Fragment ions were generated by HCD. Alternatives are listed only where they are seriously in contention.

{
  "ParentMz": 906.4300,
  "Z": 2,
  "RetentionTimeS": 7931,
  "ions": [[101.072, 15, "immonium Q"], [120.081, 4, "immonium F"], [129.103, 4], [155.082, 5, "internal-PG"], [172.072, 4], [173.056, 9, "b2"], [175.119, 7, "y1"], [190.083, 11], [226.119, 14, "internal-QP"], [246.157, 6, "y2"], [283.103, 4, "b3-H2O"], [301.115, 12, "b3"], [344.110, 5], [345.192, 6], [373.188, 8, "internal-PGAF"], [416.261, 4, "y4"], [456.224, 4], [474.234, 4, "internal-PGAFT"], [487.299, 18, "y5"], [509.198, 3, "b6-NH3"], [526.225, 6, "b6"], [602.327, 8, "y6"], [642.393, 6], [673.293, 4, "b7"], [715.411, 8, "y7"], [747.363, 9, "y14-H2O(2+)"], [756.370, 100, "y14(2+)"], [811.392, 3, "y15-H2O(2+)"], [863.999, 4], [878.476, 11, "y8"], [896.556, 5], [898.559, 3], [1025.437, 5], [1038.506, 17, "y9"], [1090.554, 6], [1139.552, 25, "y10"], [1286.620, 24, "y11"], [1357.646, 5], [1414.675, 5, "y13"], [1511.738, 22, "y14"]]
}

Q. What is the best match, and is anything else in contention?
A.
1. DGQPGAFTC[+57.0215]YLDAGLAR, probable, 90%

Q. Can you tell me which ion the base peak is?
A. The ion y14(2+) accounts for m/z 756.370: the last 14 residues (PGAFTCYLDAGLAR), charge 2+.

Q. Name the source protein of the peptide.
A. Large ribosomal subunit protein uL18 (RPL5, P46777), residues 136 to 152.

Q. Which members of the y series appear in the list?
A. y1, y2, y4, y5, y6, y7, y8, y9, y10, y11, y13 and y14.

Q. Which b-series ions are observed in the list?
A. b2, b3, b6 and b7.